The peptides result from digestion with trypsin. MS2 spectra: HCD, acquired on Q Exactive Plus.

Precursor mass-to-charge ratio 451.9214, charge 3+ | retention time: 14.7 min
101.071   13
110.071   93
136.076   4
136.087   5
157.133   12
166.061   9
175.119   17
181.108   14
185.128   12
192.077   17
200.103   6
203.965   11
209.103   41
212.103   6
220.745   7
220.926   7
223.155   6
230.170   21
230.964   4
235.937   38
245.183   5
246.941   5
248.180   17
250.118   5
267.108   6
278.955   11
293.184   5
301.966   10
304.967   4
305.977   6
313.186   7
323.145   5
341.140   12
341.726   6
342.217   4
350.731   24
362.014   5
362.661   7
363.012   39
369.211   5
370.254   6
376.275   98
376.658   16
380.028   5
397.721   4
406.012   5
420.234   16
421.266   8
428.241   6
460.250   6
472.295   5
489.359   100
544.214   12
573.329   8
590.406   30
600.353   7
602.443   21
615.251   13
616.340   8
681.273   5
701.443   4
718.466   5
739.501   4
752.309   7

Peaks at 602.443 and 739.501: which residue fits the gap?
Here the gap is 137.058, a match for histidine (H) with its residue mass of 137.059.

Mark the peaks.
m/z 376.275: y_1
m/z 489.359: y_2
m/z 245.183: y_2 2+
m/z 602.443: y_3
m/z 739.501: y_4
m/z 370.254: y_4 2+
m/z 573.329: y_7 2+
m/z 428.241: y_8 3+
m/z 209.103: b_2
m/z 323.145: b_3
m/z 615.251: b_5
m/z 752.309: b_6
m/z 376.658: b_6 2+
m/z 181.108: a_2
m/z 267.108: internal-EH
m/z 544.214: internal-HNYE
m/z 110.071: imm. H
m/z 136.076: imm. Y
m/z 230.170: cleaved tag

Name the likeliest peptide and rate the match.
AHNYEHILK(tmt)
Estimated probability: 99%